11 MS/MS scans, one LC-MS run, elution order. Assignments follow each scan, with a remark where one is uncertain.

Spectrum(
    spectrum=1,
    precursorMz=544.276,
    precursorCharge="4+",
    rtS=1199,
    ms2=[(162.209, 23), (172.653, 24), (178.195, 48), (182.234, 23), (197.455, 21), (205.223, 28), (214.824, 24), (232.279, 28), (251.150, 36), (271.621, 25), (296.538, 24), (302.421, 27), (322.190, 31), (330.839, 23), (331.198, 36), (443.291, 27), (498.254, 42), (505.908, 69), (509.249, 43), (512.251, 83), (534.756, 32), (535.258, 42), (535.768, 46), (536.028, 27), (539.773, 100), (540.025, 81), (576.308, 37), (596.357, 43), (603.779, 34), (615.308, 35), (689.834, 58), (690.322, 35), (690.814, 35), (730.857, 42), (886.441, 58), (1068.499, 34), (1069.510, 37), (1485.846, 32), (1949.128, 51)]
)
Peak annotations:
* 331.198 = y3 +PSK
* 596.357 = y5 +HK
* 576.308 = y10++
* 730.857 = y13++ +GDH
* 886.441 = b8
* 512.251 = b9++ +H
* 615.308 = b16+++
* 539.773 = parent-H2O++++
* 540.025 = parent-NH3++++
Best match: KRNDTVGDHPAQMQHKPSK 90%
Modifications: none
Monoisotopic mass: 2173.0811 Da
Bond coverage: 5 of 18

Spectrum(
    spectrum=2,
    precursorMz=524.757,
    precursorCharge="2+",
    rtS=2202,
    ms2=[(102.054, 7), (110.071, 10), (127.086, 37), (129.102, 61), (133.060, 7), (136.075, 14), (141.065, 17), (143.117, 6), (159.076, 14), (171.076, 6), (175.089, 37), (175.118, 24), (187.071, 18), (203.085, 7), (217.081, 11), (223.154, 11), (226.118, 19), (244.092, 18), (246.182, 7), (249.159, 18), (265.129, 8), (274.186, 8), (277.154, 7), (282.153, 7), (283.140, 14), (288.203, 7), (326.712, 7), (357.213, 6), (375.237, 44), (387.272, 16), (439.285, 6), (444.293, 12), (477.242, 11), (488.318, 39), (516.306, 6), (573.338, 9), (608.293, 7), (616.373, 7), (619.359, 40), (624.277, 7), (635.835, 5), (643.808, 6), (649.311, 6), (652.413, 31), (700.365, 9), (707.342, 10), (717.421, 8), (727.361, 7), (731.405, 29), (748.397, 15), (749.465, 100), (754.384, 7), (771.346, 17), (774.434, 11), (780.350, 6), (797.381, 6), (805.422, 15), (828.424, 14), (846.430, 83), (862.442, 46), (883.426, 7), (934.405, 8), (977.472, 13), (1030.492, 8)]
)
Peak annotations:
* 175.118 = y1 +R
* 288.203 = y2 +I
* 387.272 = y3 +V
* 488.318 = y4 +T
* 619.359 = y5 +M
* 748.397 = y6 +E
* 805.422 = y7 +G
* 862.442 = y8 +G
* 977.472 = y9 +D
* 187.071 = b2 +AD
* 244.092 = b3 +G
* 159.076 = a2
* 102.054 = imm. E
Best match: ADGGEMTVIR 99%
Modifications: none
Monoisotopic mass: 1047.5019 Da
Bond coverage: 9 of 9

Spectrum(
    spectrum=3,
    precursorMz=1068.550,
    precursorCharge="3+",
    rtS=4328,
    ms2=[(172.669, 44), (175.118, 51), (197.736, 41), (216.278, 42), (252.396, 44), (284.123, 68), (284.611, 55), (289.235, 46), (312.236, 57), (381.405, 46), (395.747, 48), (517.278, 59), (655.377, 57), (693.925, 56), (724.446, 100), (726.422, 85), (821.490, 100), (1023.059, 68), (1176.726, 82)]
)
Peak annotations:
* 175.118 = y1 +R
* 724.446 = y6
* 1176.726 = y10
* 693.925 = y12++ +PL
* 1023.059 = y18++
* 284.123 = b3-H2O
Best match: ETAIQTEDSAISESPEEPLPNLKPKPNLR 60%; or none of these 40%

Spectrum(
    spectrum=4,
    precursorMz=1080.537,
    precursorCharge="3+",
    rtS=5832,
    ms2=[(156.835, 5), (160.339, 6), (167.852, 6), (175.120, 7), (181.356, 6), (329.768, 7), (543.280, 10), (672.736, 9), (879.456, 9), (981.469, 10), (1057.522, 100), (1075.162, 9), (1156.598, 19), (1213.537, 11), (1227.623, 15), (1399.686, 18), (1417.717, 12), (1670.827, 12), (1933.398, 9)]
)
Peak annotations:
* 175.120 = y1 +R
* 1057.522 = y9
* 1156.598 = y10 +V
* 1227.623 = y11 +A
* 1399.686 = y13 +GD
* 1670.827 = y16 +GTL
* 543.280 = b5
Best match: IDNTVEITPTSNGQVGTLGDAVPTEQLQGER 60%; or none of these 40%

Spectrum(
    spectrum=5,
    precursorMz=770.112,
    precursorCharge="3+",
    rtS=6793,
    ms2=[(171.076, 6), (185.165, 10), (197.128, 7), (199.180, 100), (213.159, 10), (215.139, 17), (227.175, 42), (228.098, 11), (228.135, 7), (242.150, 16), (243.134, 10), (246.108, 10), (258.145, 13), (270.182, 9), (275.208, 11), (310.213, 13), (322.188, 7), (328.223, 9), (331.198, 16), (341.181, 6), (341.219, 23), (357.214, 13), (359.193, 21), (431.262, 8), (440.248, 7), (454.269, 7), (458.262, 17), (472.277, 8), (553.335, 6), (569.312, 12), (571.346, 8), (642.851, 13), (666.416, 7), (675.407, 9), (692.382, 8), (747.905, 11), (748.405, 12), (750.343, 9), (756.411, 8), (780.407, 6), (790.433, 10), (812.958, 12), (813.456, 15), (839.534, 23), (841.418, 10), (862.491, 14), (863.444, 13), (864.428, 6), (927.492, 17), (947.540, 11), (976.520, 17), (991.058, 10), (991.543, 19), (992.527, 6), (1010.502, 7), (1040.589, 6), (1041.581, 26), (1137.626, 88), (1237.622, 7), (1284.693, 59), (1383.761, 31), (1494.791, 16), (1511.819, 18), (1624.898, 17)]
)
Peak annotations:
* 275.208 = y2 +KK
* 675.407 = y6
* 790.433 = y7 +D
* 927.492 = y8 +H
* 1137.626 = y10 +PL
* 569.312 = y10++
* 1284.693 = y11 +F
* 642.851 = y11++
* 1383.761 = y12 +V
* 692.382 = y12++
* 1511.819 = y13 +Q
* 756.411 = y13++
* 1624.898 = y14 +I
* 812.958 = y14++
* 862.491 = y15++ +V
* 947.540 = y17++ +GI
* 991.058 = y18++ +S
* 1041.581 = y19++ +T
* 227.175 = b2 +LL
* 328.223 = b3 +T
* 472.277 = b5 +SG
* 571.346 = y5-NH3
* 1494.791 = y13-NH3
* 747.905 = y13-NH3++
* 310.213 = b3-H2O
* 454.269 = b5-H2O
* 666.416 = b7-H2O
* 199.180 = a2
* 185.165 = int IV-CO
* 197.128 = int LT-H2O
* 213.159 = int IV
* 215.139 = int LT
* 228.098 = int TSG-H2O
* 228.135 = int QV
* 242.150 = int IQ
* 246.108 = int TSG
* 258.145 = int SGI
* 270.182 = int GIV
* 341.219 = int VIQ
* 357.214 = int SGIV
* 359.193 = int LTSG
* 748.405 = y13-NH3++ iso1
* 813.456 = y14++ iso1
Best match: LLTSGIVIQVFPLHDSEALKK 99%
Modifications: none
Monoisotopic mass: 2307.3202 Da
Bond coverage: 14 of 20

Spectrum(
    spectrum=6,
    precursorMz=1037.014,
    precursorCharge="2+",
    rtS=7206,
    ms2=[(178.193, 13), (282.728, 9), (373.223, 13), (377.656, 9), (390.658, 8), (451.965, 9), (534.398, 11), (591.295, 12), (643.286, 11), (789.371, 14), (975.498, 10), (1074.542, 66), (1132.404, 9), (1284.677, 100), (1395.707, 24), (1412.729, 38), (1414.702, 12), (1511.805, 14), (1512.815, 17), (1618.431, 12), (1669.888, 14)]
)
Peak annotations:
* 373.223 = y3 +PTR
* 591.295 = y5 +SM
* 1074.542 = y9
* 1284.677 = y11 +PI
* 1412.729 = y12 +Q
* 1511.805 = y13 +V
* 1669.888 = y15 +GT
* 789.371 = b8
* 1395.707 = y12-NH3
* 643.286 = b7-H2O
* 1512.815 = y13 iso1
Best match: GSQMGTVQPIPC[+57.0215]LLSMPTR 90%
Modifications: carbamidomethylation on C12
Monoisotopic mass: 2072.0217 Da
Bond coverage: 7 of 18

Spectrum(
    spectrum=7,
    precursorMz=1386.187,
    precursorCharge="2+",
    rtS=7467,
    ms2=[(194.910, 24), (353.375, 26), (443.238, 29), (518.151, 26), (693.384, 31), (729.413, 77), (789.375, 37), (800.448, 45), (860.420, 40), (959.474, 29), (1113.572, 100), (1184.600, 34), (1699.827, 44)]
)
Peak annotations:
* 729.413 = y7
* 800.448 = y8 +A
* 1113.572 = y11 +PSE
* 1184.600 = y12 +A
* 1699.827 = y17
* 789.375 = b8
* 860.420 = b9 +A
* 959.474 = b10 +V
Best match: GDGPYSLVAVINSAQDAPSEAPTEVGVK 90%
Modifications: none
Monoisotopic mass: 2770.3661 Da
Bond coverage: 8 of 27

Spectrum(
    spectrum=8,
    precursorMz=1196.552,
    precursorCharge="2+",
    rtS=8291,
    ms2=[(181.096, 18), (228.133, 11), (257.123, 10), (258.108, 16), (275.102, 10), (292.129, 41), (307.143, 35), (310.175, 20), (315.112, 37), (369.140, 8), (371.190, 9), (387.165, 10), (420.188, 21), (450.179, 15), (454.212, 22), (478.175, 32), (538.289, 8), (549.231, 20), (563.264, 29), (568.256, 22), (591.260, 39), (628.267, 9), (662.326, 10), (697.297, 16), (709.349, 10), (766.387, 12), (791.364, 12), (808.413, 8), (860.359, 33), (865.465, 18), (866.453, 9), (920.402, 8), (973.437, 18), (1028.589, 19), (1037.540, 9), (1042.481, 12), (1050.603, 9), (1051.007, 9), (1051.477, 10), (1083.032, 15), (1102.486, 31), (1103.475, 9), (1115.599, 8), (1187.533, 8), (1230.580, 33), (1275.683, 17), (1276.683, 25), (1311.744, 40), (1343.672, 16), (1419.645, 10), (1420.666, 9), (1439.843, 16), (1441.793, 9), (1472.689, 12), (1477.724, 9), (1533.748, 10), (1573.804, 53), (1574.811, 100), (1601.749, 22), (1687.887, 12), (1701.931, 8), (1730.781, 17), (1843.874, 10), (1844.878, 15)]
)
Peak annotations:
* 307.143 = y2 +C[+57.0215]K
* 454.212 = y3 +F
* 568.256 = y4 +N
* 697.297 = y5 +E
* 860.359 = y6 +Y
* 973.437 = y7 +L
* 1102.486 = y8 +E
* 1230.580 = y9 +K
* 1343.672 = y10 +I
* 1472.689 = y11 +E
* 1601.749 = y12 +E
* 1730.781 = y13 +E
* 1843.874 = y14 +L
* 1051.007 = y16++ +QE
* 292.129 = b2 +YQ
* 420.188 = b3 +Q
* 549.231 = b4 +E
* 662.326 = b5 +L
* 791.364 = b6 +E
* 920.402 = b7 +E
* 1419.645 = b11
* 1042.481 = y16-NH3++
* 275.102 = b2-NH3
* 1187.533 = parent-H2O++
* 371.190 = int QEL
* 1844.878 = y14 iso1
Best match: YQQELEEEIKELYENFC[+57.0215]K 99%
Modifications: carbamidomethylation on C17
Monoisotopic mass: 2391.0940 Da
Bond coverage: 15 of 17

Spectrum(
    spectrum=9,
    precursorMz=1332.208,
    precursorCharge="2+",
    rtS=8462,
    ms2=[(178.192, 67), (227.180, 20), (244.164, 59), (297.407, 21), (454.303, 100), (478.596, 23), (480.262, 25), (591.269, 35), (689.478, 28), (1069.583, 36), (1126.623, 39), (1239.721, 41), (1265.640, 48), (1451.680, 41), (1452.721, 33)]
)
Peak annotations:
* 244.164 = y2 +PK
* 454.303 = y4 +PL
* 1126.623 = y11
* 1239.721 = y12 +L
Best match: TIPYSDKLFEMVLGPAAYNVPLPK 60%; or none of these 40%

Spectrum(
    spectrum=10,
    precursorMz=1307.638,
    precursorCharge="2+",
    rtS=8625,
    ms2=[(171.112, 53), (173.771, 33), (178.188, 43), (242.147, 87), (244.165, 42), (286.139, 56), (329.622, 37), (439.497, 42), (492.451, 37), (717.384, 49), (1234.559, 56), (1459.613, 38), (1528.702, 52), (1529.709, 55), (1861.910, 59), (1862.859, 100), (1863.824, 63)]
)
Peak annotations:
* 244.165 = y2 +PK
* 717.384 = y7
* 1234.559 = y11
* 1528.702 = y13 +FF
* 171.112 = b2 +GI
* 242.147 = b3 +A
* 286.139 = int AVD
* 1529.709 = y13 iso1
Best match: GIAVDPTVGYLFFSDWESLSGEPK 90%
Modifications: none
Monoisotopic mass: 2613.2639 Da
Bond coverage: 6 of 23

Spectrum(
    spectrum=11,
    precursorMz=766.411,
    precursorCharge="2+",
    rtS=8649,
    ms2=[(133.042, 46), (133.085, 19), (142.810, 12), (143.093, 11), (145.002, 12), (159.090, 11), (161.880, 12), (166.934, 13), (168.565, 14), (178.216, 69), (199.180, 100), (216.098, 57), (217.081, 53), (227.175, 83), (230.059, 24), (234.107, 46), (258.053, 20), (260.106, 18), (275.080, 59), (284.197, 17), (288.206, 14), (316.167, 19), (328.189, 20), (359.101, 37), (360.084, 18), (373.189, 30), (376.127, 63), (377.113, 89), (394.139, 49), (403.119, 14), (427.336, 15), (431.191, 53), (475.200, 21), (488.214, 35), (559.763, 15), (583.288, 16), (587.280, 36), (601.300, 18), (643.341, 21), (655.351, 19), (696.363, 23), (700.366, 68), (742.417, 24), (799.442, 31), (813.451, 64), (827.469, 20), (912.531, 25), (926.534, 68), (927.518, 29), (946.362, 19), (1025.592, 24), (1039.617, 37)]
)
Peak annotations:
* 234.107 = y2 +NT
* 394.139 = y3 +C[+57.0215]
* 227.175 = b2 +IL
* 827.469 = b8
* 926.534 = b9 +V
* 1039.617 = b10 +L
* 216.098 = y2-H2O
* 217.081 = y2-NH3
* 376.127 = y3-H2O
* 377.113 = y3-NH3
* 475.200 = y4-H2O
* 199.180 = a2
* 284.197 = int LLG
* 316.167 = int PFA
* 328.189 = int DVL
* 373.189 = int LVC[+57.0215]
* 431.191 = int PFAD
* 643.341 = int PFADVL
* 133.042 = imm. C(cam)
Best match: ILLGPFADVLVC[+57.0215]NT 90%
Modifications: carbamidomethylation on C12
Monoisotopic mass: 1530.8116 Da
Bond coverage: 6 of 13

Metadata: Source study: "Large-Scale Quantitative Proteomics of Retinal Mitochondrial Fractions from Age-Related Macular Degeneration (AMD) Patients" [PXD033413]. The analysed material came from Homo sapiens. The sample: material: retinal pigment epithelium, organelle-enriched fraction; clinical group: no AMD (Minnesota Grading System stage 1). enzyme=trypsin. Source instrument: Orbitrap Fusion Lumos.